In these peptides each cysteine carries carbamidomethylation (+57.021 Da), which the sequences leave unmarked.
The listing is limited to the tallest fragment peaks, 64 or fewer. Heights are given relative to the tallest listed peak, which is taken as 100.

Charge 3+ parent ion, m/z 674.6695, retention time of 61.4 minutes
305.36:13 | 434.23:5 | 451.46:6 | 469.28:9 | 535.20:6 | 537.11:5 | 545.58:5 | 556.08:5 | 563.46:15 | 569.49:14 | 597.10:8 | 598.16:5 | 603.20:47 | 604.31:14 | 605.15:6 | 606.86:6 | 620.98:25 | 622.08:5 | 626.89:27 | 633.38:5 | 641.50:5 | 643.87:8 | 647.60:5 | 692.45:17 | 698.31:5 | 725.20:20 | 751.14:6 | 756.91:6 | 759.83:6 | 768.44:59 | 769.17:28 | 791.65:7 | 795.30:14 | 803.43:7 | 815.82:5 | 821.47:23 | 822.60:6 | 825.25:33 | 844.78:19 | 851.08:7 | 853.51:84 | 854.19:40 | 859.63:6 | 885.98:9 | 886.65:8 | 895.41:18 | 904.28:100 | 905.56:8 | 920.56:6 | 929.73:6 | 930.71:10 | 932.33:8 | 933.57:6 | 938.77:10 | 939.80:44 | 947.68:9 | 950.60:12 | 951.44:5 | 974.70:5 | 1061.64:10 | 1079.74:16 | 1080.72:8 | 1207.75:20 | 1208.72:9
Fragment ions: y_3+ +ASK = 305.36; y_5+ +EE = 563.46; y_6+ +E = 692.45; y_7+ +E = 821.47; y_8+ +E = 950.60; y_9+ +E = 1079.74; y_10+ +K = 1207.75; y_12++ +LK = 725.20; y_13++ +S = 768.44; y_14++ +L = 825.25; y_15++ +G = 853.51; y_15+++ = 569.49; y_16++ +T = 904.28; y_16+++ = 603.20; y_17++ +A = 939.80; b_11++ = 537.11; b_15++ = 795.30; b_16++ +E = 859.63; b_18++ +AS = 938.77; y_7-H2O+ = 803.43; y_9-H2O+ = 1061.64; y_15-H2O++ = 844.78; b_18-H2O++ = 929.73; b_17++ or y_16-H2O++ = 895.41; y_7+ 13C = 822.60; y_8+ 13C = 951.44; y_9+ 13C = 1080.72; y_10+ 13C = 1208.72
Shortlist:
#1 GSATGLSLKKEEEEEEASK: 99%
Modified residues: none; Precursor error: +3.3 ppm; Intensity explained: 66%; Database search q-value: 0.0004; Protein's organism: Bos taurus; Measured neutral mass: 2020.987 Da; Order not fixed by the main ion series: G1-S2, L8-K9, A17-S18

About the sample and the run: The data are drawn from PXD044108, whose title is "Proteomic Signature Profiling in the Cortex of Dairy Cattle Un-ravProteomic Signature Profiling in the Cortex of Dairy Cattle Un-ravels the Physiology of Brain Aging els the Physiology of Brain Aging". Sample origin: Bos taurus. Conditions of this sample: material: brain cortex; health: healthy; treatment: aged (16-24 years). Enzymatic digestion was performed using trypsin. Mass spectrometer LTQ Orbitrap, fragmentation CID. Fragment m/z values are accurate only to about 0.5.